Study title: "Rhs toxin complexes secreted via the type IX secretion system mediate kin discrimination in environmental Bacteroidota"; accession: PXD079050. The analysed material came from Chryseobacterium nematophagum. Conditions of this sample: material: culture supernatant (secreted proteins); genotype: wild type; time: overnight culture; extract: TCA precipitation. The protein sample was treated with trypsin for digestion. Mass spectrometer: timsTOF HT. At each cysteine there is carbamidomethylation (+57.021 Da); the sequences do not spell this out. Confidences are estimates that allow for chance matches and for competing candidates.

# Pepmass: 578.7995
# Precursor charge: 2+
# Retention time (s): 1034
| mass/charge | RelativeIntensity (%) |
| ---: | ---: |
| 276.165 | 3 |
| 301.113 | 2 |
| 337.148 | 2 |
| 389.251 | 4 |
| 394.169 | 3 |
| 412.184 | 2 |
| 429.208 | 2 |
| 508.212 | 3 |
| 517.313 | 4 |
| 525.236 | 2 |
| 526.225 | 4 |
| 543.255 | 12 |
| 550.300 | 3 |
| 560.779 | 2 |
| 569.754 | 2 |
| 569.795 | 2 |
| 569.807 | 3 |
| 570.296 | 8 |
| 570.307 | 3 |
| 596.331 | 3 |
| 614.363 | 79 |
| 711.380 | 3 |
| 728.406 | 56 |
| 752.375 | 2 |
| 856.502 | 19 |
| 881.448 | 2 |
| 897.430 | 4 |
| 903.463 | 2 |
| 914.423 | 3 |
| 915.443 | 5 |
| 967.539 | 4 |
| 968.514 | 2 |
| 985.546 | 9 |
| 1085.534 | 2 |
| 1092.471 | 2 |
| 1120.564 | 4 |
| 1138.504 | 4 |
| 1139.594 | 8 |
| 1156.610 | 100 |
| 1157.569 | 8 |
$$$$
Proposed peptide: GNEKNPQLTR
Chance of being right: 90%
Elemental formula: C47H81N17O17
Calculated monoisotopic mass: 1155.5996 Da
Explained intensity: 84%
Cleavages seen: 8 of 9
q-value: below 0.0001
Protein: Threonine--tRNA ligase (thrS, A0A3M7LC46)
Residues: 205-214
Organism: Chryseobacterium nematophagum
Observed mass: 1155.584 Da
Annotated peaks: 276.165 = y2 | 301.113 = b3 | 389.251 = y3 | 412.184 = b4-NH3 | 429.208 = b4 | 517.313 = y4 | 525.236 = b5-H2O | 526.225 = b5-NH3 | 543.255 = b5 | 550.300 = y9 2+ | 569.807 = prec-H2O 2+ | 570.296 = prec-NH3 2+ | 570.307 = prec-H2O 2+ iso1 | 614.363 = y5 | 711.380 = y6-NH3 | 728.406 = y6 | 856.502 = y7 | 881.448 = b8 | 967.539 = y8-H2O | 968.514 = y8-NH3 | 985.546 = y8 | 1156.610 = prec